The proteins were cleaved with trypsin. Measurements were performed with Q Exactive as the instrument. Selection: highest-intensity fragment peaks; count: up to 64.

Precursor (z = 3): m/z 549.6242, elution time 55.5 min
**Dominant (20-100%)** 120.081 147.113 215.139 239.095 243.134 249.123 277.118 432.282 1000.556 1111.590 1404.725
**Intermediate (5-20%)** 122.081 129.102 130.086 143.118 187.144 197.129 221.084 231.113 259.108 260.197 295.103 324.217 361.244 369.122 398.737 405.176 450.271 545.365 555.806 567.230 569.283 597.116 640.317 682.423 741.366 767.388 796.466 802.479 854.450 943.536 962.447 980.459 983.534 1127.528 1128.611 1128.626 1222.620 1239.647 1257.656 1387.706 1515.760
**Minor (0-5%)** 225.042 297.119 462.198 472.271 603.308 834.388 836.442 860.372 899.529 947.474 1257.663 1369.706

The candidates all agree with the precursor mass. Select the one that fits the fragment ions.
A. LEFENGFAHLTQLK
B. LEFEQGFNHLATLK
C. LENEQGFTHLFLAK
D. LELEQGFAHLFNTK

Option B. Matches among the b and y ions: 7 for A, 16 for B, 4 for C and 4 for D.

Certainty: secure
Peak annotations:
  215.139 a2
  1111.590 y10-NH3
  1000.556 y9
  120.081 imm. F
  249.123 EF-CO internal
  243.134 b2
  1404.725 y12
  277.118 EF internal
  147.113 y1
  432.282 y4
  555.806 y10-H2O++
  682.423 y6
  796.466 y7
  129.102 y1-H2O
  1239.647 y11-H2O
  545.365 y5
  1257.656 y11
  130.086 y1-NH3
  260.197 y2
  943.536 y8
  361.244 y3
  1128.611 y10
  1387.706 y12-NH3
  405.176 FEQ internal
  767.388 y13++
  983.534 y9-NH3
  259.108 EF-H2O internal
  398.737 y7++
  1515.760 y13-H2O
  472.271 y8++
  462.198 FEQG internal